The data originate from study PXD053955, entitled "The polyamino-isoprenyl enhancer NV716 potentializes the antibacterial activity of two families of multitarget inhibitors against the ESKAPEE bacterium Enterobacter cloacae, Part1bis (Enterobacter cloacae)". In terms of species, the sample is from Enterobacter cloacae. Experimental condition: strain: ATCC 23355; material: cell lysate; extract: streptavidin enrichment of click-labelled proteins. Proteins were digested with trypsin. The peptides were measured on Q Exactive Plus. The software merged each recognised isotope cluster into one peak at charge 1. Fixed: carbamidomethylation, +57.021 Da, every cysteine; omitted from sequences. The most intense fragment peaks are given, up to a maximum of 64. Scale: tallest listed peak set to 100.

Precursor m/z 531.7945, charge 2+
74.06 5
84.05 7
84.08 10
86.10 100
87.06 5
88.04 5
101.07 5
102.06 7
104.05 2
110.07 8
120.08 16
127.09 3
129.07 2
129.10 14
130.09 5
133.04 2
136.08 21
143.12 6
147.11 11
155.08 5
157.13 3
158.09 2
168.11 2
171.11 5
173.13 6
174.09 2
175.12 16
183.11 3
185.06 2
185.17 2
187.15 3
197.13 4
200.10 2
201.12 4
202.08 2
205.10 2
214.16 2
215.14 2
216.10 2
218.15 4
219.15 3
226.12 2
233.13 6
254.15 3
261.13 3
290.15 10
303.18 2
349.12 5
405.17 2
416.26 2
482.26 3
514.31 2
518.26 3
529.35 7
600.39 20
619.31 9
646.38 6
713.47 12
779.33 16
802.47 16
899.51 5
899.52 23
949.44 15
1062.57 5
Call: YPGVVESIAK
Confidence in the match: 85%
Runners-up: none of these (prob. 15%)
Modifications: none
Elemental formula: C49H79N11O15
Peak annotations:
147.11: y1+
218.15: y2+
646.38: y6+
802.47: y8+
899.52: y9+
261.13: b2+
129.10: y1-H2O+
130.09: y1-NH3+
201.12: y2-NH3+
233.13: a2+
290.15: a3+
127.09: int. PG-CO
155.08: int. PG
254.15: int. PGV
482.26: int. PGVVE
84.05: imm E-H2O
84.08: imm K-NH3
86.10: imm L/I
102.06: imm E
136.08: imm Y
Looks chimeric with: NSM(+15.99)IALIQR (2+, m/z 531.29): y1+ 175.12, b2+ 202.08, y2+ 303.18, b3+ 349.12, y3+ 416.26, y4+ 529.35, y5+ 600.39, y6+ 713.47